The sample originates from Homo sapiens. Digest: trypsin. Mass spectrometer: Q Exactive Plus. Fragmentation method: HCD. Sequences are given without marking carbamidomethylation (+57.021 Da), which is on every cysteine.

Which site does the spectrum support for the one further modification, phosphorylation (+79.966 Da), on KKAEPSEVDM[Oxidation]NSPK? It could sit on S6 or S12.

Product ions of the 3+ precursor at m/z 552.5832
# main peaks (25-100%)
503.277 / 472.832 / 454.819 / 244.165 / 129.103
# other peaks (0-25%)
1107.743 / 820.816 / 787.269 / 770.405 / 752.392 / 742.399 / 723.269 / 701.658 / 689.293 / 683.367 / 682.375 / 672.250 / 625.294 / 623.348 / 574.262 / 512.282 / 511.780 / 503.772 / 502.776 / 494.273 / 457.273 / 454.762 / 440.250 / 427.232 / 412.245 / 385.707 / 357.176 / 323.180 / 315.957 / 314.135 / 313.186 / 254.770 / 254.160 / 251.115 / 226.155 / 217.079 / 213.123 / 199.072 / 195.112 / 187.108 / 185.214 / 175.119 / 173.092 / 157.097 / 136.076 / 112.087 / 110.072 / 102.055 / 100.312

A fit to y5 at 672.250, b7 at 770.405 and y6 at 787.269 is obtained with S12 and not with S6. Site: S12. Peptide: KKAEPSEVDM[Oxidation]NS[Phospho]PK.

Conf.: confident
Peak annotations: 102.055 (Imm-E) | 129.103 (b2++) | 157.097 (y3-H3PO4++) | 226.155 (y2-H2O) | 244.165 (y2) | 313.186 (y3-H3PO4) | 314.135 (int EPS) | 385.707 (b7++) | 427.232 (y4-H3PO4) | 440.250 (b4-NH3) | 457.273 (b4) | 574.262 (y5-H3PO4) | 623.348 (b6-H2O) | 672.250 (y5) | 689.293 (y6-H3PO4) | 723.269 (y6-CH4SO) | 752.392 (b7-H2O) | 770.405 (b7) | 787.269 (y6)